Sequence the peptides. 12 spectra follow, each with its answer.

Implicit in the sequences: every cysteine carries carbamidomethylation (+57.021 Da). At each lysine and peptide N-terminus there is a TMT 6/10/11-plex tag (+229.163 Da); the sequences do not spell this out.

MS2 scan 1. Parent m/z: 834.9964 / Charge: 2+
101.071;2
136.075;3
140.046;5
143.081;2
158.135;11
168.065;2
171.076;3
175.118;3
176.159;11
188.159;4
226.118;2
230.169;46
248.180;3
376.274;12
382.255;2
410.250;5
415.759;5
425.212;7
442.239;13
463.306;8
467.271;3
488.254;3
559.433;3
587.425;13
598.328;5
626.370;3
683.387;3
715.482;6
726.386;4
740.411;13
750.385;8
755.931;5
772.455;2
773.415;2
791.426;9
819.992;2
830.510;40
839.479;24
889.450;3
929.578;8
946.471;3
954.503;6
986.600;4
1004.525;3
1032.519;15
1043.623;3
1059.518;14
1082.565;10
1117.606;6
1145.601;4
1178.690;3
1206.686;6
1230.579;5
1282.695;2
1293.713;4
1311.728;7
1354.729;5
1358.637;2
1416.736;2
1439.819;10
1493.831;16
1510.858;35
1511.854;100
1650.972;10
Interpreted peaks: 101.071: immonium Q, 136.075: immonium Y, 230.169: whole tag, 376.274: y1, 463.306: y2, 559.433: a1, 587.425: b1, 626.370: y3, 683.387: y4, 715.482: b2, 740.411: y5, 830.510: b3, 839.479: y6, 929.578: b4, 954.503: y7, 986.600: b5, 1043.623: b6, 1082.565: y8, 1178.690: a7, 1206.686: b7, 1293.713: b8
Candidates:
- KQDVGGYSK (0.99)

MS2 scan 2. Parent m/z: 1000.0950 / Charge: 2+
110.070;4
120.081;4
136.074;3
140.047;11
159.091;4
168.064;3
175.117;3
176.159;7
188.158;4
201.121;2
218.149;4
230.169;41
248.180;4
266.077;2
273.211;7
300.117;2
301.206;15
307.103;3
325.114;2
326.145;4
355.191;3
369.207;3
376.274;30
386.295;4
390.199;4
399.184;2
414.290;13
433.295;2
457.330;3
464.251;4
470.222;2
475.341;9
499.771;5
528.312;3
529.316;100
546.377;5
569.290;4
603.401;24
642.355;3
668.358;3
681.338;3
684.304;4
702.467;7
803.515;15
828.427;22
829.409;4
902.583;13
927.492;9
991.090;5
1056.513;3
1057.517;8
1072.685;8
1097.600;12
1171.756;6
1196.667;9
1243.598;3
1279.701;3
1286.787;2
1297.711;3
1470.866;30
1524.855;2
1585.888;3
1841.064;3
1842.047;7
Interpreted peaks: 201.121: VT internal, 230.169: whole tag, 273.211: a1, 300.117: DPS internal, 301.206: b1, 376.274: y1, 386.295: a2, 399.184: PSDV internal, 414.290: b2, 457.330: y2-H2O, 470.222: PSDVA internal, 475.341: y2, 529.316: b3, 546.377: y3, 569.290: PSDVAV internal, 603.401: y4, 702.467: y5, 803.515: y6, 828.427: b6, 902.583: y7, 927.492: b7, 991.090: prec-H2O++, 1072.685: y9, 1097.600: b9, 1171.756: y10, 1196.667: b10, 1279.701: b11-H2O, 1286.787: y11, 1297.711: b11, 1470.866: y13, 1585.888: y14
Candidates:
- ALDPSDVAVVTVGAVK (0.99)

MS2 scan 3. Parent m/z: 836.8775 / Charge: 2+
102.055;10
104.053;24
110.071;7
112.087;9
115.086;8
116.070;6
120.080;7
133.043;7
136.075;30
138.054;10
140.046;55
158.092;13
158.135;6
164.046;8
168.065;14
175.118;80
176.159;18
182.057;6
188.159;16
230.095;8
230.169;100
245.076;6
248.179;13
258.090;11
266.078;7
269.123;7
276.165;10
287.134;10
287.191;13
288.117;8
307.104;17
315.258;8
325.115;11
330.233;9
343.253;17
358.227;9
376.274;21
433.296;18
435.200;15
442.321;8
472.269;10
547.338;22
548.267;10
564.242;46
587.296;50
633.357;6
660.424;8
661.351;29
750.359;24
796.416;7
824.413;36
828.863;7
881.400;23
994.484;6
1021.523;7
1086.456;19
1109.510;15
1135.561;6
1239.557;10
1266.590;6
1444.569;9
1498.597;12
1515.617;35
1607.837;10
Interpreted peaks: 102.055: immonium E, 104.053: immonium M, 112.087: immonium R-NH3, 136.075: immonium Y, 158.092: y1-NH3, 175.118: y1, 230.169: whole tag, 287.134: y2-NH3, 287.191: b1, 330.233: a2, 358.227: b2, 435.200: y3, 472.269: b3, 564.242: y4, 587.296: b4, 750.359: b5, 881.400: b6, 994.484: b7, 1086.456: y8, 1109.510: b8
Candidates:
- GANDYMLDEMER (0.99)

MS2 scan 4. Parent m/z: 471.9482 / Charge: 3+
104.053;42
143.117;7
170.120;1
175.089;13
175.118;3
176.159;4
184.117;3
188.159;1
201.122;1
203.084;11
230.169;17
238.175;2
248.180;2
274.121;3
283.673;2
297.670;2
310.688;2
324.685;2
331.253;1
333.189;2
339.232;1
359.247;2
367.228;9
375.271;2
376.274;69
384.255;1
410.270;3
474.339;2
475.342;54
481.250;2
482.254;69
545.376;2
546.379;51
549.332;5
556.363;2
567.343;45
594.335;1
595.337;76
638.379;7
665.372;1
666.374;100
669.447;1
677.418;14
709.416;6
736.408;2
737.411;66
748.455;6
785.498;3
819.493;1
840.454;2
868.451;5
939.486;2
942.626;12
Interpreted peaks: 104.053: immonium M, 175.089: AM-CO internal, 184.117: b1++, 203.084: AM internal, 230.169: whole tag, 238.175: y2++, 274.121: AAM internal, 324.685: b4-H2O++, 339.232: a1, 359.247: y1-NH3, 367.228: b1, 376.274: y1, 475.342: y2, 482.254: b2, 546.379: y3, 567.343: a3, 595.337: b3, 638.379: a4, 666.374: b4, 677.418: y4, 709.416: a5, 737.411: b5, 748.455: y5, 819.493: y6, 840.454: a6, 868.451: b6, 939.486: b7
Candidates:
- HDLAAMAVK (0.99)

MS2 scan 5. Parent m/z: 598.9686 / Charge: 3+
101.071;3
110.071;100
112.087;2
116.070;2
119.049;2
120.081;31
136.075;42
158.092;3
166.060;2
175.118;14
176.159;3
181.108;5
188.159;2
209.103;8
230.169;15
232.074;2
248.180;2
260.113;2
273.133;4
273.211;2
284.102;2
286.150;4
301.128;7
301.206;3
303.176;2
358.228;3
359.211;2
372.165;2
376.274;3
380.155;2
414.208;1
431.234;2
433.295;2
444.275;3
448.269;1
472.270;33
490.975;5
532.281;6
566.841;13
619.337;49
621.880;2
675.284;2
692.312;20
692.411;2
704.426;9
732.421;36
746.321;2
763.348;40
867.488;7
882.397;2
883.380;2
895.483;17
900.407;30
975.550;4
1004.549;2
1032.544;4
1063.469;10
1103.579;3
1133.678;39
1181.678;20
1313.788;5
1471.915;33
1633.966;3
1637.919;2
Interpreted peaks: 101.071: immonium Q, 110.071: immonium H, 112.087: immonium R-NH3, 120.081: immonium F, 136.075: immonium Y, 158.092: y1-NH3, 175.118: y1, 181.108: HA-CO internal, 209.103: HA internal, 230.169: whole tag, 232.074: AC internal, 273.133: YH-CO internal, 273.211: a1, 286.150: y2-NH3, 301.128: YH internal, 301.206: b1, 303.176: y2, 358.228: b2, 372.165: YHA internal, 414.208: y3-NH3, 431.234: y3, 444.275: a3, 472.270: b3, 532.281: y4, 619.337: b4, 675.284: y5-NH3, 692.312: y5, 704.426: a5, 732.421: b5, 746.321: y6-NH3, 763.348: y6, 867.488: a6, 882.397: y7-H2O, 883.380: y7-NH3, 895.483: b6, 900.407: y7, 1004.549: a7, 1032.544: b7, 1063.469: y8, 1103.579: b8
Candidates:
- AGNFLYHACTQQR (0.99)

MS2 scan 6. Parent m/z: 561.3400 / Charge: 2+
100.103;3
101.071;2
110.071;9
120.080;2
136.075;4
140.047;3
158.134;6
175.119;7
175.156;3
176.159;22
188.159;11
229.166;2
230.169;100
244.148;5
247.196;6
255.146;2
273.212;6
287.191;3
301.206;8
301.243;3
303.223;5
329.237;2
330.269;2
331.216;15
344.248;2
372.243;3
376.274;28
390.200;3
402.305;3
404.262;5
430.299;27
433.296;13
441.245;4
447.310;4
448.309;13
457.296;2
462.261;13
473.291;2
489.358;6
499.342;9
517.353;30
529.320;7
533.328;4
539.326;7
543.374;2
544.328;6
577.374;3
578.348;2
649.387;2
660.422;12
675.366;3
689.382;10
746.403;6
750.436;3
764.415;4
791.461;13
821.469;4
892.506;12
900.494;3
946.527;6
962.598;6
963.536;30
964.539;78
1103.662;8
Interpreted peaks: 230.169: whole tag, 273.212: a1, 301.206: b1, 344.248: a2, 372.243: b2, 376.274: y1, 447.310: y2, 473.291: b3, 544.328: b4, 578.348: y3, 649.387: y4, 675.366: b5, 746.403: b6, 750.436: y5, 821.469: y6
Candidates:
- AATAMAK (0.90)

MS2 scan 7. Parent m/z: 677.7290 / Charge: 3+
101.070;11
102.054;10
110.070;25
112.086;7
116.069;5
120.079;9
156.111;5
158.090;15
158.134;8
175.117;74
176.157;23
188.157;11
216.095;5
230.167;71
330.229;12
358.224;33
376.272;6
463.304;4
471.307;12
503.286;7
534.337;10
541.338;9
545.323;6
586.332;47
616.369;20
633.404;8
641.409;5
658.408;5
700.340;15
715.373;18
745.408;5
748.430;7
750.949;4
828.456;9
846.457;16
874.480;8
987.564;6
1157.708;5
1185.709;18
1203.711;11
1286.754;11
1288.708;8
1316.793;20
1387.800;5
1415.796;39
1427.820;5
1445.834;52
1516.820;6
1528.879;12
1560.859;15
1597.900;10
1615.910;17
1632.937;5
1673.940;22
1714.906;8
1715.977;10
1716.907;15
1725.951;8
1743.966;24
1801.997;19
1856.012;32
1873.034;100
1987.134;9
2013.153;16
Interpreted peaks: 101.070: immonium Q, 102.054: immonium E, 112.086: immonium R-NH3, 158.090: y1-NH3, 175.117: y1, 216.095: SQ internal, 230.167: whole tag, 330.229: a1, 358.224: b1, 471.307: b2, 503.286: y4, 586.332: b3, 616.369: y5, 715.373: b4, 745.408: y6, 828.456: b5, 846.457: y7, 1157.708: a6, 1185.709: b6, 1203.711: y8, 1286.754: b7, 1316.793: y9, 1387.800: a8, 1415.796: b8, 1427.820: y10-H2O, 1445.834: y10, 1528.879: b9, 1560.859: y11, 1597.900: b10-H2O, 1615.910: b10, 1673.940: y12, 1715.977: a11, 1725.951: b11-H2O, 1743.966: b11
Candidates:
- QLDELKTELSQLR (0.99)

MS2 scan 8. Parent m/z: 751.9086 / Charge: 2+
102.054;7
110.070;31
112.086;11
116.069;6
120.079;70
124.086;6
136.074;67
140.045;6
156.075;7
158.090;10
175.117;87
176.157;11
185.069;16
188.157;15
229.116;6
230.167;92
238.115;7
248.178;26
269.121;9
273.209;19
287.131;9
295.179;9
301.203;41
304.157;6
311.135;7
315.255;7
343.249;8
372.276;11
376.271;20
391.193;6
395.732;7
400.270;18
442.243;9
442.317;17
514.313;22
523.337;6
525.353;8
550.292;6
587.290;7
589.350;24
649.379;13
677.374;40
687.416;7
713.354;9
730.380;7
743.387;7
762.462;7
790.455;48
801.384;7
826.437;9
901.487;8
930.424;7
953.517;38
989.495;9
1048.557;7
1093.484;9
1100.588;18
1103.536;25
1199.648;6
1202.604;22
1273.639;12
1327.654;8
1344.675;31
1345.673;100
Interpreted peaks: 102.054: immonium E, 112.086: immonium R-NH3, 120.079: immonium F, 136.074: immonium Y, 158.090: y1-NH3, 175.117: y1, 229.116: VE internal, 230.167: whole tag, 273.209: a1, 287.131: y2-NH3, 301.203: b1, 304.157: y2, 311.135: YF internal, 372.276: a2, 391.193: NYL internal, 400.270: b2, 514.313: b3, 550.292: y4, 649.379: a4, 677.374: b4, 713.354: y5, 743.387: prec-NH3++, 762.462: a5, 790.455: b5, 826.437: y6, 953.517: b6, 989.495: y7, 1100.588: b7, 1103.536: y8, 1199.648: b8, 1202.604: y9
Candidates:
- AVNYLYFVER (0.99)

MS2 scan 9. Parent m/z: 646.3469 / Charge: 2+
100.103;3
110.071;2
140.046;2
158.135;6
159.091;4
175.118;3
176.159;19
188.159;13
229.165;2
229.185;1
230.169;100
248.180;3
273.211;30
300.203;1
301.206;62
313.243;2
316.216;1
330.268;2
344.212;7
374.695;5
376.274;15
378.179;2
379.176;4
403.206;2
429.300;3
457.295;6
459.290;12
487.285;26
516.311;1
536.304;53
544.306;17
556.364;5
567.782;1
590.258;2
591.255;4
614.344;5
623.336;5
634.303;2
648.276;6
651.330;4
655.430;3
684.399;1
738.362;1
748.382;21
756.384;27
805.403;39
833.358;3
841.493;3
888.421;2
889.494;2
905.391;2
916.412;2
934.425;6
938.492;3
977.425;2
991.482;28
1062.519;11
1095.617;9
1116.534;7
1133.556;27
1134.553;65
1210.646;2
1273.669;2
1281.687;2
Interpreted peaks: 159.091: immonium W, 230.169: whole tag, 273.211: a1, 301.206: b1, 374.695: y4++, 376.274: y1, 403.206: y5++, 459.290: a2, 487.285: b2, 516.311: a3, 536.304: y2, 544.306: b3, 634.303: y3-NH3, 651.330: y3, 748.382: y4, 756.384: b5, 805.403: y5, 888.421: a6, 916.412: b6, 991.482: y6
Candidates:
- AWGPDCK (0.99)

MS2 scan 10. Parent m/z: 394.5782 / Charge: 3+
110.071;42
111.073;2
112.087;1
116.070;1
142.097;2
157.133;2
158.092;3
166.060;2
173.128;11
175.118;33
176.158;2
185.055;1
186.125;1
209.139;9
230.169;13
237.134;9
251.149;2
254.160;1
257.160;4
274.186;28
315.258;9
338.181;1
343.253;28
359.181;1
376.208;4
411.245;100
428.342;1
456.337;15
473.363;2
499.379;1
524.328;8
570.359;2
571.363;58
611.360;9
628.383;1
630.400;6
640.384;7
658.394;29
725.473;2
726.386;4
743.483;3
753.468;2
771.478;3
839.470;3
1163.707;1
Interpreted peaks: 110.071: immonium H, 111.073: immonium H isotope, 112.087: immonium R-NH3, 158.092: y1-NH3, 175.118: y1, 209.139: HV-CO internal, 230.169: whole tag, 237.134: HV internal, 251.149: IH internal, 257.160: y2-NH3, 274.186: y2, 315.258: a1, 338.181: SIH internal, 343.253: b1, 411.245: y3, 428.342: a2, 456.337: b2, 524.328: y4, 571.363: b3, 611.360: y5, 630.400: a4, 640.384: b4-H2O, 658.394: b4, 726.386: y6, 743.483: a5, 753.468: b5-H2O, 771.478: b5, 839.470: y7
Candidates:
- ILDSIHVR (0.99)

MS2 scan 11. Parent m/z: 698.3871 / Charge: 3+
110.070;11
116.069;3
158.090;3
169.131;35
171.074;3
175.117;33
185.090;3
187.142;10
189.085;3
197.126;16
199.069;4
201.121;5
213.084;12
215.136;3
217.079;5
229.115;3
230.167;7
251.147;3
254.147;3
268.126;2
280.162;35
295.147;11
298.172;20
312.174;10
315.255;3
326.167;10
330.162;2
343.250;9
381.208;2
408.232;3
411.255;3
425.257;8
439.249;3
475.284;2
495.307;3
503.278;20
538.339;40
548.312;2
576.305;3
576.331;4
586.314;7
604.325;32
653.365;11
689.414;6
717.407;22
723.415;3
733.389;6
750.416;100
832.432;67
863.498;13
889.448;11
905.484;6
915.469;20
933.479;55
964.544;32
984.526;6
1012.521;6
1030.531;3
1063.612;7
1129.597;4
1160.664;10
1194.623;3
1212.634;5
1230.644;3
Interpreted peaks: 110.070: immonium H, 158.090: y1-NH3, 169.131: PV-CO internal, 175.117: y1, 185.090: PD-CO internal, 187.142: TL-CO internal, 189.085: DT-CO internal, 197.126: PV internal, 199.069: DT-H2O internal, 201.121: VT internal, 213.084: PD internal, 215.136: TL internal, 217.079: DT internal, 229.115: LD internal, 230.167: whole tag, 251.147: IH internal, 280.162: TPV-H2O internal, 295.147: y2-NH3, 298.172: TPV internal, 312.174: y2, 315.255: a1, 326.167: LPD internal, 330.162: TLD internal, 343.250: b1, 408.232: y3-NH3, 411.255: PVTL internal, 425.257: y3, 439.249: LPDI internal, 475.284: a2, 503.278: b2, 538.339: y4, 576.305: PDIIH internal, 576.331: a3, 586.314: b3-H2O, 604.325: b3, 653.365: y5, 689.414: a4, 717.407: b4, 733.389: y6-NH3, 750.416: y6, 832.432: b5, 863.498: y7, 905.484: a6, 915.469: b6-H2O, 933.479: b6, 964.544: y8, 1012.521: b7-H2O, 1030.531: b7, 1063.612: y9, 1129.597: b8, 1160.664: y10, 1212.634: b9-H2O, 1230.644: b9
Candidates:
- LCTLDTPVTLPDIIHR (0.99)

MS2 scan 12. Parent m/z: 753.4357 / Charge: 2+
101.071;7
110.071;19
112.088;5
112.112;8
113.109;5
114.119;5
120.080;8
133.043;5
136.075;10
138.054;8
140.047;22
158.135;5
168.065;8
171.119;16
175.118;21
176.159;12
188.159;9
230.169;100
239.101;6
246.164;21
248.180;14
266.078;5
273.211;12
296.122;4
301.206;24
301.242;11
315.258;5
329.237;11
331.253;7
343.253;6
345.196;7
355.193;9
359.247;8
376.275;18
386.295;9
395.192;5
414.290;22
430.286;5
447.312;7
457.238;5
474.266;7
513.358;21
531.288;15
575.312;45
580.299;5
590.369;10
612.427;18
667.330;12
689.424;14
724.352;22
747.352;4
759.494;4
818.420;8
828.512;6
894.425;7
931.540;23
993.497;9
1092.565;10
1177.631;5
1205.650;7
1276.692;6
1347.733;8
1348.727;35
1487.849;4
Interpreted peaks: 101.071: immonium Q, 230.169: whole tag, 301.242: a1, 329.237: b1, 359.247: y1-NH3, 376.275: y1, 430.286: b2, 447.312: y2, 818.420: b5, 1177.631: y8
Candidates:
- VTWSDQLAK (0.90)

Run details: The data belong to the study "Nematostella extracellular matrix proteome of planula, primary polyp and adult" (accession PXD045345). Source species: Nematostella vectensis. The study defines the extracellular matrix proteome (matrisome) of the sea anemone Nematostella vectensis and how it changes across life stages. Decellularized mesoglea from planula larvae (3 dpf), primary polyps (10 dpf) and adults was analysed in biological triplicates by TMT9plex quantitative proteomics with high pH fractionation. Proteins were cut into peptides with trypsin. Instrument | Q Exactive.